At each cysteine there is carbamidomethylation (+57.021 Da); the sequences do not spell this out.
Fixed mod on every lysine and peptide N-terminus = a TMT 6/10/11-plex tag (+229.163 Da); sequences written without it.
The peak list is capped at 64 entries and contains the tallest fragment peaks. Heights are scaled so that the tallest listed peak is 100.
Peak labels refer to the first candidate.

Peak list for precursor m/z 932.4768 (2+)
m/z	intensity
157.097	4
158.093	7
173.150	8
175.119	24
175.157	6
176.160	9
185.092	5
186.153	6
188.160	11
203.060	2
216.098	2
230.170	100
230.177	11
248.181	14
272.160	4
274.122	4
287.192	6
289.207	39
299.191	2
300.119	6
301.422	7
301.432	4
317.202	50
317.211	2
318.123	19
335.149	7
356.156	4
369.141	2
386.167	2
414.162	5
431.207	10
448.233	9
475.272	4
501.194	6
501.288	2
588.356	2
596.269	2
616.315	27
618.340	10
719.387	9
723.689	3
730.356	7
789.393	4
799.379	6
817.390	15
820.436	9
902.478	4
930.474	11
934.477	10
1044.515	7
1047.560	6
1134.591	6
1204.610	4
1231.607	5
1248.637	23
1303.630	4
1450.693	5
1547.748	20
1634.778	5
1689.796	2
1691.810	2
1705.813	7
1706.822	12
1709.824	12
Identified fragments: 157.10 PS-CO internal, 158.09 y1-NH3, 175.12 y1, 185.09 PS internal, 216.10 NT internal, 230.17 whole tag, 272.16 TGI internal, 274.12 IC internal, 289.21 a1, 300.12 PSD internal, 317.20 b1, 318.12 y2-NH3, 335.15 y2, 414.16 PSDN internal, 431.21 y3-NH3, 448.23 y3, 501.19 PSDNS internal, 501.29 b3, 616.32 b4, 618.34 y5, 719.39 y6, 730.36 b5, 789.39 a6, 799.38 b6-H2O, 817.39 b6, 820.44 y7, 902.48 a7, 930.47 b7, 934.48 y8, 1044.52 b8, 1047.56 y9, 1134.59 y10, 1231.61 y11-NH3, 1248.64 y11, 1303.63 b11, 1450.69 y13, 1547.75 y14
Sequence: SPSDNSLNTTGIICR
Confidence: 0.99
Next best: n/a
Formula: C73[13C]4H131N22[15N]O28S | Theoretical neutral mass: 1862.9359 Da | Bonds covered: 14 of 14 | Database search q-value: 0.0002 | Protein: Trafficking protein particle complex subunit 10 (Trappc10, Q3TLI0) | Protein positions: 682-696 | Organism: Mus musculus | Precursor neutral mass: 1862.939 Da

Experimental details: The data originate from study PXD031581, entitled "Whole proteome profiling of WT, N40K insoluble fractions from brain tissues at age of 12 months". Sample from Mus musculus. Recorded for this sample: run type: fraction series; material: hippocampus; time: 12 months of age; extract: RIPA-insoluble fraction (8 M urea, 2% SDS); tmt mix: wild type and N40K transgenic; fraction: 36. The proteins were cleaved with trypsin. The fragmentation method was HCD, and the measurements were made on Q Exactive HF.